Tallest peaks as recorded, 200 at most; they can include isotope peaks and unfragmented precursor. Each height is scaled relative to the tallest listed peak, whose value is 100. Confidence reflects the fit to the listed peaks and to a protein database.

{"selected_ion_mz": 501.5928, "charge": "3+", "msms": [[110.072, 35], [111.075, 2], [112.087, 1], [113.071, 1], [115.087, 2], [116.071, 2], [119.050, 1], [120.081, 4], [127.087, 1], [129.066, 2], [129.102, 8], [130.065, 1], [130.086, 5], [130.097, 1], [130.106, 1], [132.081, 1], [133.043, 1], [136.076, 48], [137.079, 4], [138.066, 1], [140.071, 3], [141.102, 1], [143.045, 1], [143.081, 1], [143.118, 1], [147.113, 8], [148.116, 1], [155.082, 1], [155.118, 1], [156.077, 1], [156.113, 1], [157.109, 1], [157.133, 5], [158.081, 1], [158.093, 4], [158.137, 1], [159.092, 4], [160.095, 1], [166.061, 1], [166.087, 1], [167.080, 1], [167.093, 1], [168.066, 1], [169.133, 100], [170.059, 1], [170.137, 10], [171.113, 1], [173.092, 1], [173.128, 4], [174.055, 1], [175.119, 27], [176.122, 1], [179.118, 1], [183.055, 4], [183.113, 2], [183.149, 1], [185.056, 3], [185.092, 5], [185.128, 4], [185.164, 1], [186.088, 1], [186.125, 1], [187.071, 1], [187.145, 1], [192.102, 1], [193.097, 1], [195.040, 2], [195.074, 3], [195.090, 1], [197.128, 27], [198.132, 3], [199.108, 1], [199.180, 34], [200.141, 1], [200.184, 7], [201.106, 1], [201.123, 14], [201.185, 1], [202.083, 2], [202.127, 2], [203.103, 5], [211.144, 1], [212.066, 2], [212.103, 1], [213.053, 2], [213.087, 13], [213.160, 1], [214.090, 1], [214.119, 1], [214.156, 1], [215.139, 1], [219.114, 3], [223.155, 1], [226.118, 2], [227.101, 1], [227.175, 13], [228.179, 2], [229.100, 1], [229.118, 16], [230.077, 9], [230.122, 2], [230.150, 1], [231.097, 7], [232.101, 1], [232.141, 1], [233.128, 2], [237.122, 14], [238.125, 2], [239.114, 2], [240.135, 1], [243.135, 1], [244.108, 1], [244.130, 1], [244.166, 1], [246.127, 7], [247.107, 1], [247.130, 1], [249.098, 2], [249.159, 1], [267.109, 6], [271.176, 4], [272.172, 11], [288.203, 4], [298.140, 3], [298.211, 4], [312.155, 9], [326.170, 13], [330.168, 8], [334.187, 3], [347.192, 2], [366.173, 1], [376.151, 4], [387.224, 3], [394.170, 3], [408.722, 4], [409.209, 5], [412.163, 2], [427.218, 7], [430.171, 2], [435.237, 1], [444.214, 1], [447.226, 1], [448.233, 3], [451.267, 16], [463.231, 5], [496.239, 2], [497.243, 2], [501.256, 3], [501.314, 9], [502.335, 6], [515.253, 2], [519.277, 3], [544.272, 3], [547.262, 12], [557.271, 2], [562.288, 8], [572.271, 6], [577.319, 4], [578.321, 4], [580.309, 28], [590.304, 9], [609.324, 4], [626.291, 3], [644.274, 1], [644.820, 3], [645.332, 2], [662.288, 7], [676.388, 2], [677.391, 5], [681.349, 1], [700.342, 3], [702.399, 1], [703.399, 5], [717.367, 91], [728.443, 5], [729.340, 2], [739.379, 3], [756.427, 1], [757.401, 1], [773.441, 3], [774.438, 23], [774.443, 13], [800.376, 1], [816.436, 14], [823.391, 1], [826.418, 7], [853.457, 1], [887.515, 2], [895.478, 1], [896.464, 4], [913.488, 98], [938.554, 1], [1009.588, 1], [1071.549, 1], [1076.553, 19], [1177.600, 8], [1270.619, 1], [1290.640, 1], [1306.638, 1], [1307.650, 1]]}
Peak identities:
mz,ion
175.119,y1
288.203,y2
451.267,y3
580.309,y4
717.367,y5
816.436,y6
408.722,y6^2+
913.488,y7
1076.553,y8
1177.600,y9
1306.638,y10
197.128,b2
326.170,b3
427.218,b4
157.109,y1-H2O
158.093,y1-NH3
271.176,y2-NH3
700.342,y5-NH3
895.478,y7-H2O
896.464,y7-NH3
644.820,y10-H2O^2+
179.118,b2-H2O
409.209,b4-H2O
572.271,b5-H2O
169.133,a2
201.123,internal VE-CO
203.103,internal ET-CO
213.087,internal ET-H2O
229.118,internal VE
231.097,internal ET
239.114,internal HE-CO
249.098,internal HE-H2O
267.109,internal HE
312.155,internal VET-H2O
330.168,internal VET
334.187,internal PVH
412.163,internal HEY-H2O
430.171,internal HEY
463.231,internal PVHE
626.291,internal PVHEY
739.379,internal PVHEYL
110.072,imm(H)
112.087,imm(R-NH3)
136.076,imm(Y)
111.075,imm(H) M+1
137.079,imm(Y) M+1
170.137,a2 M+1
176.122,y1 M+1
198.132,b2 M+1
202.127,internal VE-CO M+1
214.090,internal ET-H2O M+1
230.122,internal VE M+1
232.101,internal ET M+1
1307.650,y10 M+1
Plausible peptides:
#1 PVETYPVHEYLR (confidence 0.99)
Formula: C70H103N17O20 | Calculated monoisotopic mass: 1501.7565 Da | Explained intensity: 63% | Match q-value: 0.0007 | Measured neutral mass: 1501.757 Da | Residues the ladder does not order: P1-V2

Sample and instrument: Species in the dataset: Spodoptera frugiperda and Trichoplusia ni. Sample conditions: strain: Sf21; material: cells; extract: tryptic peptides, high pH reversed-phase prefractionated; method: MaxQuant Andromeda peak list, HCD FTMS. Digest: trypsin. The software merged each recognised isotope cluster into one peak at charge 1.